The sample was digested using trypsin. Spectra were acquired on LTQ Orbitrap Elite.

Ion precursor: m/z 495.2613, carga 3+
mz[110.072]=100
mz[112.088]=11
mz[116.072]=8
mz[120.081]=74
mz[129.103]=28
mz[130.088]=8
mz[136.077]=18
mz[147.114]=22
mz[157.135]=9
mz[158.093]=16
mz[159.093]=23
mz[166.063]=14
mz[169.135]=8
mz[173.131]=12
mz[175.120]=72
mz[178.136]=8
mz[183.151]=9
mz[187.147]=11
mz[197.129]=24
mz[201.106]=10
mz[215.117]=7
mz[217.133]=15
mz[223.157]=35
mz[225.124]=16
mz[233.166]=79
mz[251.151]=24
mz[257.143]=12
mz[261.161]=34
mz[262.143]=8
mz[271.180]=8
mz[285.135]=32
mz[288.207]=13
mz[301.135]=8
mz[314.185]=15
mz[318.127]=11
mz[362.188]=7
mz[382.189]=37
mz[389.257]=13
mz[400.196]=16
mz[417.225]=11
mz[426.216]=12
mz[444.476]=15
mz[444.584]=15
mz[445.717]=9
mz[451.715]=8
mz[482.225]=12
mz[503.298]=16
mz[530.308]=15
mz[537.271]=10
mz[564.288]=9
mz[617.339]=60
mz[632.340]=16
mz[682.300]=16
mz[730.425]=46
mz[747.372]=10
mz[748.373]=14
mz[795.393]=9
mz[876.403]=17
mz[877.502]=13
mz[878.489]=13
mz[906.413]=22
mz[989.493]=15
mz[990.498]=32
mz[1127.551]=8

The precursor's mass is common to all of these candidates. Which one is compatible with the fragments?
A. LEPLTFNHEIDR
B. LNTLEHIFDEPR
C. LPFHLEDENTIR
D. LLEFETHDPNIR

C, peptide LPFHLEDENTIR.

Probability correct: 0.99
Fragment ions:
imm(H): 110.07
imm(F): 120.08
y1: 175.12
int PFH: 382.19
y7: 876.40
y4: 503.30
y1-NH3: 158.09
y5: 632.34
y8: 989.49
y3: 389.26
y2: 288.21
b8-H2O++: 482.23
imm(R-NH3): 112.09
y6: 747.37
a2: 183.15
y2-NH3: 271.18